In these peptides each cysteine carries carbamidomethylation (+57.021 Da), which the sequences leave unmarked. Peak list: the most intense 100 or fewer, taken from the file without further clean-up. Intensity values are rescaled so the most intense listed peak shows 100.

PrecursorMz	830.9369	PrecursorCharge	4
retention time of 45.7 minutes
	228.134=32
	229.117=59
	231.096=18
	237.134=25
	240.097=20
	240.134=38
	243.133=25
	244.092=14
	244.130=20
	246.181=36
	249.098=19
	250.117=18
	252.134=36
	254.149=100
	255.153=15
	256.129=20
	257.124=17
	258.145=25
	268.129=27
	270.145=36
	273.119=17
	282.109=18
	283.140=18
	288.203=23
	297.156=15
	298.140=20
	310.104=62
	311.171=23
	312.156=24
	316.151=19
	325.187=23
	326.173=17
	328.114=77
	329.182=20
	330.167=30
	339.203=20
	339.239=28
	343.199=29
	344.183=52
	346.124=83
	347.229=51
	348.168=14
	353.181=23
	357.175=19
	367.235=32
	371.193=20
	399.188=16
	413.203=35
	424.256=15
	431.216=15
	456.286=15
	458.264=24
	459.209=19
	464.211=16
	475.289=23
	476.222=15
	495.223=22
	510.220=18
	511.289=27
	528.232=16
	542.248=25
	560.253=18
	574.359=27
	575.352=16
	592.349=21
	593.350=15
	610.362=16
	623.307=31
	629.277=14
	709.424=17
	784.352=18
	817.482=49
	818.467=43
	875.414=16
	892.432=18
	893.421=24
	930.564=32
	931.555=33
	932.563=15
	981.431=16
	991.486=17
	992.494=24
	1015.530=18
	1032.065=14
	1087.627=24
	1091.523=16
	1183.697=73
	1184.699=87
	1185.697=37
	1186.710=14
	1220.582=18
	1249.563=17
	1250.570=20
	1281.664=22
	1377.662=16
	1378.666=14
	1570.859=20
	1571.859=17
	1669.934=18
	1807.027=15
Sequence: TIETDLSPTATQQ[+0.9840]QHVEEKPGVIGSVVQTVK
Confidence: 0.35
Alternatives: TIETDLSPTATQQQ[+0.9840]HVEEKPGVIGSVVQTVK, probability 0.35; TIETDLSPTATQ[+0.9840]QQHVEEKPGVIGSVVQTVK, probability 0.05
The site of the modification is ambiguous.
Explained peaks for the leading candidate: 246.181 = y(2), 347.229 = y(3), 475.289 = y(4), 574.359 = y(5), 817.482 = y(8), 930.564 = y(9), 1183.697 = y(12), 592.349 = y(12)++, 1032.065 = y(19)++, 344.183 = b(3), 560.253 = b(5), 458.264 = y(4)-NH3, 326.173 = b(3)-H2O, 542.248 = b(5)-H2O, 1184.699 = y(12) 13C, 1185.697 = y(12) 13C2, 1186.710 = y(12) 13C3

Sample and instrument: Protein digestion was performed with trypsin. The spectra were recorded with HCD fragmentation.